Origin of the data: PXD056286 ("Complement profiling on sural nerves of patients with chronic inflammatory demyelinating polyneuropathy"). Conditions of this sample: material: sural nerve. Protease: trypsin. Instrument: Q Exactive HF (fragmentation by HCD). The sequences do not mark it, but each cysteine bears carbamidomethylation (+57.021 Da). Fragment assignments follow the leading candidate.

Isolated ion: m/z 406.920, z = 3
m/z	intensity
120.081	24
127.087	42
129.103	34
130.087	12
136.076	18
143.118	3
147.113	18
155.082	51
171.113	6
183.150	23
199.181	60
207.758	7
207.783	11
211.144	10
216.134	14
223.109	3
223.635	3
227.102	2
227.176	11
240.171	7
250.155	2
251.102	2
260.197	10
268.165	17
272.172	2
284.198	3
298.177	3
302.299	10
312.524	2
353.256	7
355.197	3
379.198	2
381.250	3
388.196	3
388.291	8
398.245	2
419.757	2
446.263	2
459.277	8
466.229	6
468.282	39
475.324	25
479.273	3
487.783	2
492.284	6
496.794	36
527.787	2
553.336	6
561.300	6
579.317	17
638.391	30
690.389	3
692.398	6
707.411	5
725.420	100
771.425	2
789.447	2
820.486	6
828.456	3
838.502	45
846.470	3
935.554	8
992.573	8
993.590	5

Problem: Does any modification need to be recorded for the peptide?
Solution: No modifications to list.

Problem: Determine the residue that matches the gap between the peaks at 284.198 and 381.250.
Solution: The spacing comes out at 97.052. That corresponds to proline (P), residue mass 97.053.

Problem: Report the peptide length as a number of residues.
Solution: It contains 11 residues.

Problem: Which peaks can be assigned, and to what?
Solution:
| m/z | ion |
|---|---|
| 147.113 | y1+ |
| 260.197 | y2+ |
| 388.291 | y3+ |
| 475.324 | y4+ |
| 638.391 | y5+ |
| 725.420 | y6+ |
| 838.502 | y7+ |
| 419.757 | y7++ |
| 935.554 | y8+ |
| 468.282 | y8++ |
| 312.524 | y8+++ |
| 992.573 | y9+ |
| 496.794 | y9++ |
| 553.336 | y10++ |
| 227.176 | b2+ |
| 284.198 | b3+ |
| 381.250 | b4+ |
| 129.103 | y1-H2O+ |
| 130.087 | y1-NH3+ |
| 707.411 | y6-H2O+ |
| 820.486 | y7-H2O+ |
| 459.277 | y8-H2O++ |
| 487.783 | y9-H2O++ |
| 199.181 | a2+ |
| 353.256 | a4+ |
| 127.087 | int GP-CO |
| 143.118 | int LG-CO |
| 155.082 | int GP |
| 171.113 | int LG |
| 183.150 | int PL-CO |
| 211.144 | int PL |
| 216.134 | int SK |
| 223.109 | int SY-CO |
| 251.102 | int SY |
| 268.165 | int LGP |
| 298.177 | int PLS |
| 355.197 | int GPLS |
| 379.198 | int YSK |
| 466.229 | int SYSK |
| 492.284 | int YSKI |
| 136.076 | imm Y |

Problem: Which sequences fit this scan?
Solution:
  ILGPLSYSKIK (99%)